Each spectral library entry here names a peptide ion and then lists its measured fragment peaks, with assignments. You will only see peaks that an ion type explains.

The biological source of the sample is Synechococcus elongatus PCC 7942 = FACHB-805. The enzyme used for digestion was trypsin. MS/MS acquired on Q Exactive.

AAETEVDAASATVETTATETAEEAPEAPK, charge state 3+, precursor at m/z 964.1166
102.055|199 <Imm-E>;
115.087|139 <a2>;
129.102|125 <y1-H2O>;
130.086|80 <y1-NH3>;
143.082|375 <b2>;
145.097|87 <int AT-CO>;
147.113|135 <y1>;
155.081|72 <int AT-H2O>;
159.076|79 <int AS>;
169.097|75 <int AP>;
173.092|158 <int AT>;
185.092|115 <int TT-H2O>;
199.107|80 <int PE-CO>;
201.087|214 <int AE>;
201.123|96 <int TV>;
203.102|139 <int TT>;
213.087|278 <int ET-H2O>;
226.155|156 <y2-H2O>;
227.103|269 <int PE>;
229.118|90 <int EV>;
231.097|327 <int ET>;
244.165|781 <y2>;
258.108|91 <int DAA>;
272.124|220 <b3>;
284.124|158 <int AET-H2O>;
298.140|388 <int EAP>;
302.134|174 <int AET>;
315.202|322 <y3>;
330.129|89 <int AEE>;
330.165|112 <int TEV>;
355.161|182 <b4-H2O>;
357.176|77 <int VDAA>;
373.171|138 <b4>;
431.177|80 <int AETE>;
484.204|220 <b5-H2O>;
502.214|171 <b5>;
541.298|999 <y5>;
583.272|85 <b6-H2O>;
601.284|105 <b6>;
612.335|317 <y6>;
698.297|82 <b7-H2O>;
716.310|125 <b7>;
741.378|169 <y7>;
787.348|125 <b8>;
858.382|107 <b9>;
870.419|285 <y8>;
941.456|195 <y9>;
1042.504|263 <y10>;
1171.543|156 <y11>;
1272.594|265 <y12>;
1343.639|93 <y13>
Match confidence: 99%

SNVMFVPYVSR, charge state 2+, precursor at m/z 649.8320
104.053|38 <Imm-M>;
120.081|284 <Imm-F>;
136.076|202 <Imm-Y>;
158.092|50 <y1-NH3>;
174.087|67 <a2>;
175.119|169 <y1>;
185.055|98 <b2-NH3>;
186.124|28 <int NV-CO>;
187.107|30 <int VS>;
202.082|999 <b2>;
203.121|39 <int VM-CO>;
214.118|29 <int NV>;
231.116|55 <int VM>;
233.128|78 <int PY-CO>;
251.121|49 <int MF-CO>;
261.123|141 <int PY>;
262.151|30 <y2>;
273.155|44 <a3>;
279.116|53 <int MF>;
284.123|32 <b3-NH3>;
301.150|264 <b3>;
344.193|34 <y3-NH3>;
360.192|101 <int VPY>;
378.184|28 <int VMF>;
604.308|82 <y5-NH3>;
621.335|375 <y5>;
720.402|154 <y6>;
867.471|291 <y7>;
998.511|240 <y8>;
1097.577|36 <y9>
Match confidence: 99%

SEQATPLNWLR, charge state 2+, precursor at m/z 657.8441
101.071|569 <Imm-Q>;
102.055|84 <Imm-E>;
158.092|47 <y1-NH3>;
159.092|54 <Imm-W>;
172.108|99 <int QA-CO>;
175.119|311 <y1>;
183.149|86 <int PL-CO>;
189.087|412 <a2>;
199.071|73 <b2-H2O>;
200.103|199 <int QA>;
211.144|75 <int PL>;
217.082|346 <b2>;
288.203|75 <y2>;
325.187|137 <int PLN>;
327.130|79 <b3-H2O>;
345.140|210 <b3>;
399.734|57 <y6++>;
416.176|65 <b4>;
474.280|49 <y3>;
511.264|51 <int PLNW>;
540.800|59 <y9-H2O++>;
588.325|124 <y4>;
701.411|77 <y5>;
781.436|63 <y6-NH3>;
798.461|999 <y6>;
899.508|285 <y7>;
970.545|312 <y8>;
1098.600|82 <y9>
Match confidence: 99%

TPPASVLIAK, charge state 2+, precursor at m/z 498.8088
129.102|358 <y1-H2O>;
130.086|146 <y1-NH3>;
147.113|221 <y1>;
171.113|999 <a2>;
199.108|287 <b2>;
218.150|189 <y2>;
238.119|101 <int PAS-H2O>;
256.129|178 <int PAS>;
300.192|70 <int SVL>;
331.234|107 <y3>;
355.197|245 <int PASV>;
399.758|210 <y8++>;
444.317|95 <y4>;
448.285|235 <y9++>;
468.281|312 <int PASVL>;
581.365|110 <int PASVLI>;
630.418|94 <y6>;
701.454|108 <y7>;
798.508|537 <y8>
Match confidence: 99%